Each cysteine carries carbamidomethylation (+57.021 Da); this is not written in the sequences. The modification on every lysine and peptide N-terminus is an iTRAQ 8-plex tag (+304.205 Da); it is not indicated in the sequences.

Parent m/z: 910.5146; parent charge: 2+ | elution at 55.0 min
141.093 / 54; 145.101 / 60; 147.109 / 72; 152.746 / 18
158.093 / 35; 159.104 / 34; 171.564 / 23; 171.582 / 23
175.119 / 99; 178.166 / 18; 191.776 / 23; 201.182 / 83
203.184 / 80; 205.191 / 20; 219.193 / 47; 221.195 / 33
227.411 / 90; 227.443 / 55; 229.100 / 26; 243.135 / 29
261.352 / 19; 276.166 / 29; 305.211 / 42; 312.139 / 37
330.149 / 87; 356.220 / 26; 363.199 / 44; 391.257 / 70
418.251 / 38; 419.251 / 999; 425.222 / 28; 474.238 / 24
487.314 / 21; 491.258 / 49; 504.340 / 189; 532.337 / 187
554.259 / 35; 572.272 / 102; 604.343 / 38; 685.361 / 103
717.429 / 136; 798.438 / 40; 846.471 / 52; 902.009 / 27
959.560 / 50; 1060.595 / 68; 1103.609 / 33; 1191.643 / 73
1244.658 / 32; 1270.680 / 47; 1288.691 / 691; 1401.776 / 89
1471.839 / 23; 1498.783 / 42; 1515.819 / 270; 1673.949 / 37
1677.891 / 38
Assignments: 175.119 y1, 276.166 y2, 363.199 y3, 491.258 y4, 604.343 y5, 717.429 y6, 846.471 y7, 959.560 y8, 1060.595 y9, 1191.643 y10, 1288.691 y11, 1401.776 y12, 419.251 b1, 532.337 b2, 1103.609 b7, 158.093 y1-NH3, 474.238 y4-NH3, 1270.680 y11-H2O, 391.257 a1, 504.340 a2, 902.009 parent-NH3^2+, 229.100 int. PM, 243.135 int. LE, 312.139 int. PMT-H2O, 330.149 int. PMT, 356.220 int. LEL, 572.272 int. PMTLE, 685.361 int. PMTLEL, 305.211 tag ion
Peptide candidates:
1. NIPMTLELLQSTR: 99%
Chemical formula: C72[13C]7H138N21[15N]O24S | Explained intensity: 72%

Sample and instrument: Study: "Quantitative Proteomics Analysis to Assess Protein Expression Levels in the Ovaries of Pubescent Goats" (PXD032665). Species of origin: Capra hircus. Sample conditions: strain: Anhui white goat; material: ovary; itraq mix: prepubertal and pubertal ovaries. Digested with trypsin. The experiment used Q Exactive HF as its mass spectrometer.